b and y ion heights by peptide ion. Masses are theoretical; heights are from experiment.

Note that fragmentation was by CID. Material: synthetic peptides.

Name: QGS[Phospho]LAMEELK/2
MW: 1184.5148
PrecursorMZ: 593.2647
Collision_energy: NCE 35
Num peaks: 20
186.087 2 b2
260.197 22 y2
325.165 1 y5^2
353.086 4 b3
360.683 2 y6^2
389.239 24 y3
417.225 5 y7^2
466.170 2 b4
518.282 91 y4
529.235 8 y9^2
537.207 10 b5
649.323 100 y5
668.247 1 b6
720.360 81 y6
797.290 2 b7
833.444 15 y7
926.333 4 b8
1000.442 7 y8
1039.417 6 b9
1057.464 4 y9

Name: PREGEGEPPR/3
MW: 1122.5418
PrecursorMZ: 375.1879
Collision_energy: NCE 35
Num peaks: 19
175.119 4 y1
185.116 15 y3^2
254.161 7 b2
272.172 7 y2
278.148 2 y5^2
285.138 13 b5^2
313.648 4 b6^2
342.669 2 y6^2
369.224 100 y3
383.204 1 b3
426.696 4 b8^2
440.225 3 b4
475.222 1 b9^2
498.267 2 y4
513.752 8 y9^2
555.289 5 y5
569.268 13 b5
626.289 5 b6
755.332 6 b7

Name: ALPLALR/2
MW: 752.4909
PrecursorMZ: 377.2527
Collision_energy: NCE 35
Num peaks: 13
175.119 21 y1
185.128 5 b2
236.666 1 y4^2
282.181 74 b3
285.192 1 y5^2
288.203 20 y2
341.734 6 y6^2
359.240 93 y3
395.265 21 b4
466.302 11 b5
472.324 100 y4
569.377 1 y5
579.386 11 b6

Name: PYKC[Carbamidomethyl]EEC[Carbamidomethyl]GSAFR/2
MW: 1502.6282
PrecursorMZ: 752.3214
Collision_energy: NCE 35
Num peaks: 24
261.123 7 b2
322.187 1 y2
389.218 9 b3
393.224 4 y3
480.257 4 y4
537.278 13 y5
549.249 12 b4
558.216 2 y9^2
622.263 100 y10^2
665.266 2 b11^2
678.292 9 b5
697.309 27 y6
703.795 35 y11^2
807.334 14 b6
826.351 25 y7
955.394 33 y8
967.365 4 b7
1024.386 3 b8
1111.418 5 b9
1115.424 93 y9
1182.455 2 b10
1243.519 22 y10
1329.524 6 b11
1406.583 1 y11

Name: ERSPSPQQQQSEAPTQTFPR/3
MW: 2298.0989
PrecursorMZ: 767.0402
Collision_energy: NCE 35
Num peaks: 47
272.172 9 y2
286.151 2 b2
327.664 3 b6^2
373.183 5 b3
375.201 2 y6^2
391.693 2 b7^2
419.240 9 y3
423.727 21 y7^2
455.723 6 b8^2
459.246 11 y8^2
470.236 3 b4
520.288 19 y4
557.268 20 b5
567.283 3 y10^2
583.781 17 b10^2
627.297 13 b11^2
631.312 6 y11^2
648.346 7 y5
654.321 2 b6
691.818 29 b12^2
695.341 9 y12^2
727.337 73 b13^2
749.394 40 y6
759.371 6 y13^2
782.379 11 b7
826.387 4 b15^2
846.447 100 y7
871.926 42 y15^2
890.416 7 b16^2
910.438 8 b8
915.442 1 y16^2
917.484 43 y8
940.940 10 b17^2
963.969 10 y17^2
1007.485 15 y18^2
1014.474 20 b18^2
1038.496 5 b9
1046.526 17 y9
1063.001 1 b19^2
1085.535 2 y19^2
1133.559 19 y10
1166.555 3 b10
1253.587 2 b11
1261.617 7 y11
1382.630 4 b12
1389.676 2 y12
1453.667 7 b13